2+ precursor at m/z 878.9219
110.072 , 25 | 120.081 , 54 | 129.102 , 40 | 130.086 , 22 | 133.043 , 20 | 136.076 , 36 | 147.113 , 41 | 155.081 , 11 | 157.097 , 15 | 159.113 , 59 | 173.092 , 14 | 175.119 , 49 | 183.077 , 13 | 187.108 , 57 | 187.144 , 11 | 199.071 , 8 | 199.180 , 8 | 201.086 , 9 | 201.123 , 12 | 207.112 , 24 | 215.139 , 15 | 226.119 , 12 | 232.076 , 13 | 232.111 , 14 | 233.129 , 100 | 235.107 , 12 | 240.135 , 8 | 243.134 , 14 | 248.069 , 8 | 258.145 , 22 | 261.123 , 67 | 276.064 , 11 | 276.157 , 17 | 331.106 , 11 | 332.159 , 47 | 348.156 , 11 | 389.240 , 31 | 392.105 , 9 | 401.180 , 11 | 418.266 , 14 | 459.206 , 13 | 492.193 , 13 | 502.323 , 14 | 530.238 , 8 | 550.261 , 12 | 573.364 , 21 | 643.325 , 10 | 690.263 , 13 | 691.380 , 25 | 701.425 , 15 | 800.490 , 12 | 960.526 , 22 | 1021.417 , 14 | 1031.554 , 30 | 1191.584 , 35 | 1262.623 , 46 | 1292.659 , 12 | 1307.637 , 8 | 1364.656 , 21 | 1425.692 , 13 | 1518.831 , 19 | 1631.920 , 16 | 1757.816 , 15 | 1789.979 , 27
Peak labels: 147.113 (y1 +K), 276.157 (y2 +E), 389.240 (y3 +L), 502.323 (y4 +I), 573.364 (y5 +A), 701.425 (y6 +Q), 800.490 (y7 +V), 960.526 (y8 +C[Carbamidomethyl]), 1031.554 (y9 +A), 1191.584 (y10 +C[Carbamidomethyl]), 1262.623 (y11 +A), 1425.692 (y12 +Y), 235.107 (b2 +FS), 332.159 (b3 +P), 129.102 (y1-H2O), 130.086 (y1-NH3), 258.145 (y2-H2O), 207.112 (a2), 348.156 (SPY internal), 392.105 (C[Carbamidomethyl]AC[Carbamidomethyl] internal), 459.206 (AC[Carbamidomethyl]VQ internal), 492.193 (PYAC[Carbamidomethyl] internal), 120.081 (immonium F), 133.043 (immonium C(cam)), 136.076 (immonium Y)
Putative peptide: FSPYAC[Carbamidomethyl]AC[Carbamidomethyl]VQAILEK, 99%
Calculated monoisotopic mass: 1755.8324 Da
Bonds covered: 13 of 14
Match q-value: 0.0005
Neutral mass: 1755.829 Da

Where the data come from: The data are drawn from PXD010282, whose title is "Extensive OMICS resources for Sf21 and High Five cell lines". The study's record names Spodoptera frugiperda and Trichoplusia ni. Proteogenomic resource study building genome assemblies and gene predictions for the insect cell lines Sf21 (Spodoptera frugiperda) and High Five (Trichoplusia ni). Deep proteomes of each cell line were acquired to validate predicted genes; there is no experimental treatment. Protease for the digest: trypsin. The software merged each recognised isotope cluster into one peak at charge 1.